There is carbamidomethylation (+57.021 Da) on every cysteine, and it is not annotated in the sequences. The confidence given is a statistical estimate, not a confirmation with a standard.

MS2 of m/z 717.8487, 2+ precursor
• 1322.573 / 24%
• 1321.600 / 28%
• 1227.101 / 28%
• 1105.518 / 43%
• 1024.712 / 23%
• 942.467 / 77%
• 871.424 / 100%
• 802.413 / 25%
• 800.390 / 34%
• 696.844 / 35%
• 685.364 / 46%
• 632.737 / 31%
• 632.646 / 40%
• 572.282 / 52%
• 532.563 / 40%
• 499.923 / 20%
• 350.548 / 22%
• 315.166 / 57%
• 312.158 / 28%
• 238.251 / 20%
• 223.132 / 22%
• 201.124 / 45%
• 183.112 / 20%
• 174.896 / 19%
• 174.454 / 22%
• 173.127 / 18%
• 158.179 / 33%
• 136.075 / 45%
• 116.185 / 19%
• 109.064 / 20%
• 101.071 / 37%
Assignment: ISEYAADIFYSR (prob. 99%)
Modifications: none; Formula: C66H95N15O21; Calculated monoisotopic mass: 1433.6827 Da; Precursor error: +0.1 ppm; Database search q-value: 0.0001; Protein: Ubiquitin carboxyl-terminal hydrolase 48 (USP48, Q86UV5)
Peak assignments:
mz,ion
871.424,y7
942.467,y8
572.282,y4
685.364,y5
201.124,b2
136.075,imm(Y)
1105.518,y9
800.390,y6
1321.600,y11
312.158,b3-H2O
183.112,b2-H2O
173.127,a2

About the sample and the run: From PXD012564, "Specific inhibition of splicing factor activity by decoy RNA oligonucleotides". Material from Homo sapiens was analysed. The proteins were cleaved with trypsin. Tandem mass spectra were obtained on Q Exactive. The software merged each recognised isotope cluster into one peak at charge 1.